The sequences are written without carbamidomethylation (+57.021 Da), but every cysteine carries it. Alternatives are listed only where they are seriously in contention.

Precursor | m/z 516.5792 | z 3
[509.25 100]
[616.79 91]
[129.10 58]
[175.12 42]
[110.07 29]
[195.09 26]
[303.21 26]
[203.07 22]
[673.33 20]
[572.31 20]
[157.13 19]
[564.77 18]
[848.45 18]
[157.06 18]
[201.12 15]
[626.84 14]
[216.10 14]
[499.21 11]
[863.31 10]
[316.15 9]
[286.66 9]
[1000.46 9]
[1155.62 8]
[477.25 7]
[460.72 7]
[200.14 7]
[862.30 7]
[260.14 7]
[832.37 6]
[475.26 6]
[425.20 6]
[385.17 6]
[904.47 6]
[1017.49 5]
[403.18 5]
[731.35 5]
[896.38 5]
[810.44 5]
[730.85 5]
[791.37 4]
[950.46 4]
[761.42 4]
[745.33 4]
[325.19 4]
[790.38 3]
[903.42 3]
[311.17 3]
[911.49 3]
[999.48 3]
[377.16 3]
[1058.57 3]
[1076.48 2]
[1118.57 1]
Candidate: SDISQPASQDGMRR
How sure: 0.99
Could also be: none in contention
Modifications: none
Explained intensity: 54%
Protein match: Formin-binding protein 4 (FNBP4, Q8N3X1)
Location: 435-448
Explained peaks: 175.12 y1, 260.14 y4(2+), 425.20 y7(2+), 460.72 y8(2+), 1017.49 y9, 509.25 y9(2+), 616.79 y11(2+), 673.33 y12(2+), 730.85 y13(2+), 203.07 b2, 316.15 b3, 403.18 b4, 832.37 y7-17, 999.48 y9-18, 1000.46 y9-17, 564.77 y10-17(2+), 385.17 b4-18, 201.12 IS internal, 216.10 SQ internal, 499.21 PASQD internal, 731.35 y13(2+) iso1

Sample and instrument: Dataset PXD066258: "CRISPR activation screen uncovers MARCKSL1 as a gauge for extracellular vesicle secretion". Material from Homo sapiens was analysed. The protein sample was treated with trypsin for digestion. Fragment ions were generated by HCD.